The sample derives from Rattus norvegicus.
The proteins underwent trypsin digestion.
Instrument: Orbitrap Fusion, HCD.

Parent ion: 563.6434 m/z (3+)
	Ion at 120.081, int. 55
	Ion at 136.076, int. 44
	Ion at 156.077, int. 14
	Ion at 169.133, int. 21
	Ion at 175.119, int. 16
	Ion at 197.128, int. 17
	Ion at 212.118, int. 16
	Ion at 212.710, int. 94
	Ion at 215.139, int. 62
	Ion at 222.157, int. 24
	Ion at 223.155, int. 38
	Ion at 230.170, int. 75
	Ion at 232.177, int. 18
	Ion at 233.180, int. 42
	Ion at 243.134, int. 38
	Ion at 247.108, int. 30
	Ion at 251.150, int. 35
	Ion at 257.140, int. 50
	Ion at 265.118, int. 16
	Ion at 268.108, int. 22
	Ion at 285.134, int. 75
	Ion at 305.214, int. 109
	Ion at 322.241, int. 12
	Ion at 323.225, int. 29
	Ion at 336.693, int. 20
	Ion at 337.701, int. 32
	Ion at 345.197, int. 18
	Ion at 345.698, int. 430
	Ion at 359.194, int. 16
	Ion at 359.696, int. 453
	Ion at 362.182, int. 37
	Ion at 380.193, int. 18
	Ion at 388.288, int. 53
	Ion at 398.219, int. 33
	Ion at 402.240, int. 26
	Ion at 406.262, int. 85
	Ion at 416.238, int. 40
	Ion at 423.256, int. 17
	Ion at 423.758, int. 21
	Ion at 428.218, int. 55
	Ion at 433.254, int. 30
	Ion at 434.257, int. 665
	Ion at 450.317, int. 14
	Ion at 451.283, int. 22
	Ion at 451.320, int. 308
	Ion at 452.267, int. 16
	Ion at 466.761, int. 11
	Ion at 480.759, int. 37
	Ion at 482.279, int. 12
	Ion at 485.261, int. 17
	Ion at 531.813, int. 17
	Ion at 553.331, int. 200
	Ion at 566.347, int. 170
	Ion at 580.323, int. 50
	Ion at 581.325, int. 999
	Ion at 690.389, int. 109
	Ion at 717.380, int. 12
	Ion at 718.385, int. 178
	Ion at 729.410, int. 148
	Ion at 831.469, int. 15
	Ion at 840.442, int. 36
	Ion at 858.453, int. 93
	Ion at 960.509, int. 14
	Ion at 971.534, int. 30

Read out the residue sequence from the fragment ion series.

Precursor: m/z 563.6434; charge: 3+; neutral mass: 1687.908 Da.

We read the y series from the C-terminus, starting from water plus a proton (19.018):
y1 451.320: +432.302 = K(+304.21)
y2 566.347: +115.027 = D
y3 729.410: +163.063 = Y
y4 858.453: +129.043 = E
y5 971.534: +113.081 = L/I
Step from the last y ion to MH+: 717.38 = a gap (residues unknown)

b series read N-terminus first; origin at a proton (1.007):
b1 434.257: +433.250 = E with the terminal +304.21
b2 581.325: +147.068 = F
b3 718.385: +137.060 = H
b4 831.469: +113.084 = L/I
b5 960.509: +129.040 = E
What remains between the final b ion and the whole peptide (MH+, less water)? 710.40 = a gap (residues unknown)

The matched peptide reads (tmtpro)-EFHLEYDK(tmtpro) and has a calculated mass of 1687.907 Da. Caveat: nothing in these steps tells L from I.

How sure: very high
Annotation:
120.081,immonium F
136.076,immonium Y
215.139,LE-CO internal
223.155,HL-CO internal
243.134,LE internal
251.150,HL internal
257.140,FH-CO internal
285.134,FH internal
305.214,cleaved tag
359.696,b3++
362.182,HLE-H2O internal
380.193,HLE internal
398.219,FHL internal
406.262,a1
416.238,b4++
434.257,b1
451.320,y1
480.759,b5++
553.331,a2
566.347,y2
581.325,b2
690.389,a3
718.385,b3
729.410,y3
831.469,b4
840.442,y4-H2O
858.453,y4
960.509,b5
971.534,y5